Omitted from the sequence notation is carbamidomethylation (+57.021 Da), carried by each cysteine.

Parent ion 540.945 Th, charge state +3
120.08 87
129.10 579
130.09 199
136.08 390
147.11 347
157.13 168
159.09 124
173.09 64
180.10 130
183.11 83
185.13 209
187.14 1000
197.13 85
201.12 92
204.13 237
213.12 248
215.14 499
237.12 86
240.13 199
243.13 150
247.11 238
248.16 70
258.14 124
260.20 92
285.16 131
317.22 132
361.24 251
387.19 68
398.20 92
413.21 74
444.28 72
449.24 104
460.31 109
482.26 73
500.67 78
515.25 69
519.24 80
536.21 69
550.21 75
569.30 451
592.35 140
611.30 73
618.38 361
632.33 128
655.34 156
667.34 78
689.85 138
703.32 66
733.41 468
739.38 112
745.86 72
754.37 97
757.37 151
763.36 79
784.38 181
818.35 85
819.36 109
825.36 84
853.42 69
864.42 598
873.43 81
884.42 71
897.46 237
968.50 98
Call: LEKEEQMDGTVTLK 0.99
PTMs: none | Share of listed intensity explained: 37% | Residues the ladder does not order: K3-Q6, G9-T10
Peak labels: {"y1-H2O": 129.10, "y1-NH3": 130.09, "y1": 147.11, "a2": 215.14, "internal-GTV-H2O": 240.13, "b2": 243.13, "internal-GTV": 258.14, "y2": 260.20, "y3": 361.24, "internal-EKE": 387.19, "y4": 460.31, "b4-H2O": 482.26, "internal-KEEQ": 515.25, "b5-H2O": 611.30, "y6": 618.38, "y12++": 689.85, "y7": 733.41, "y13-NH3++": 745.86, "y13++": 754.37, "b6": 757.37}

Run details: Biological source: Homo sapiens. The experiment used HCD for fragmentation.